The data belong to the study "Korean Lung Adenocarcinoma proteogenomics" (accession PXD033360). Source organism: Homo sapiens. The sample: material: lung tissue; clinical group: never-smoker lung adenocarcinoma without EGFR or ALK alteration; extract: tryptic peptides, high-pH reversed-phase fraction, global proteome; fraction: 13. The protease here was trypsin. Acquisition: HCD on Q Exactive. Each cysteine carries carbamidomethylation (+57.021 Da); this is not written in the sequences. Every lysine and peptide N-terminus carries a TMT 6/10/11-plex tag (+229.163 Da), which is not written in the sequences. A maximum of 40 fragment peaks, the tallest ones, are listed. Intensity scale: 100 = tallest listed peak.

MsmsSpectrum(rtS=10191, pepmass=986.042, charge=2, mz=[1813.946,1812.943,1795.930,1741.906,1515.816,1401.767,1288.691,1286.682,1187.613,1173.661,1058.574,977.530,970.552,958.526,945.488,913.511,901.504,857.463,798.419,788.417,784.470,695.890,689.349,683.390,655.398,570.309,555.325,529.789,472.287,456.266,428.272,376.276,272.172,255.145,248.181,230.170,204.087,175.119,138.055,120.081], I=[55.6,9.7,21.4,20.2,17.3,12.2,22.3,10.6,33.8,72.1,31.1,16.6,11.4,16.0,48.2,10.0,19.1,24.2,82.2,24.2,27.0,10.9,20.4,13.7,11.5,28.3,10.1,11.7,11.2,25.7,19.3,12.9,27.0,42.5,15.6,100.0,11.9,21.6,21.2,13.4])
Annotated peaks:
- F immonium, 120.081
- y1, 175.119
- intact tag, 230.170
- y2-17, 255.145
- y2, 272.172
- a2, 428.272
- b2, 456.266
- y4, 472.287
- b3, 570.309
- a4, 655.398
- b4, 683.390
- y7, 784.470
- b5, 798.419
- y8, 913.511
- b6, 945.488
- precursor-17^2, 977.530
- b7, 1058.574
- y10, 1173.661
- b8, 1187.613
- b9, 1286.682
- y11, 1288.691
- y12, 1401.767
- y13, 1515.816
Putative IDs:
* PENLDFIEVNVSLPR: 99%
PTMs: only the fixed ones
Theoretical neutral mass: 1970.0676 Da
Intensity explained: 69%
Cleavages seen: 11 of 14
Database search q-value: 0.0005
Protein: Leukocyte elastase inhibitor (SERPINB1, P30740)
Protein positions: 261-275
Organism: Homo sapiens
Observed mass: 1970.069 Da